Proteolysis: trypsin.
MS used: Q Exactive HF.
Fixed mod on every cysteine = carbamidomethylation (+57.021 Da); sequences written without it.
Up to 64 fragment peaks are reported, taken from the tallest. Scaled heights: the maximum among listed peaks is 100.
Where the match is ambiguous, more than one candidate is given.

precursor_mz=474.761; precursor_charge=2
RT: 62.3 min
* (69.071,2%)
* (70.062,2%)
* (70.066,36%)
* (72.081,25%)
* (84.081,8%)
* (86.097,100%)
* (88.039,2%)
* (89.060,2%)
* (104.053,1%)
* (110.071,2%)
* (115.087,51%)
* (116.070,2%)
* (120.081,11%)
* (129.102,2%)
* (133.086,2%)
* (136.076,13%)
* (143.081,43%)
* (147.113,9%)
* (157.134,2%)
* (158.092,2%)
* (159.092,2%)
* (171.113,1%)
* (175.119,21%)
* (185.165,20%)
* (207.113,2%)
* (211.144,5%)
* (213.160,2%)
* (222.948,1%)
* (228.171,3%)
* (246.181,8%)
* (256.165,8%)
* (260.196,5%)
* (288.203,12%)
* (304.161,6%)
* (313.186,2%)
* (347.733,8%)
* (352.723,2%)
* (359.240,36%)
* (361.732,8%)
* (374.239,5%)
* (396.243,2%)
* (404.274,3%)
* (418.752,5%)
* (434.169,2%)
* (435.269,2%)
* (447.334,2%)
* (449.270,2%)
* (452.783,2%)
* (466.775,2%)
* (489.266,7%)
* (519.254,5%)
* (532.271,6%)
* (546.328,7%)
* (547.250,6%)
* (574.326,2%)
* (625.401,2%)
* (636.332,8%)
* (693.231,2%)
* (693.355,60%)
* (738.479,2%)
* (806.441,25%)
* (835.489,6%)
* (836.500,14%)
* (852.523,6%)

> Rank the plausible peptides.
[Carbamyl]-VIGFDNIK
Certainty: 0.90

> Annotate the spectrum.
72.08 is imm V, 84.08 is imm K-NH3, 86.10 is imm L/I, 88.04 is imm D, 115.09 is a1, 120.08 is imm F, 129.10 is y1-H2O, 143.08 is b1, 147.11 is y1, 171.11 is internal IG, 228.17 is a2, 256.17 is b2, 260.20 is y2, 313.19 is b3, 374.24 is y3, 434.17 is internal GFDN, 489.27 is y4, 636.33 is y5, 693.36 is y6, 806.44 is y7

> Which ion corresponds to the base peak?
You are looking at imm L/I at m/z 86.097, which corresponds to the immonium ion of leucine or isoleucine.

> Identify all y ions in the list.
y1, y2, y3, y4, y5, y6 and y7.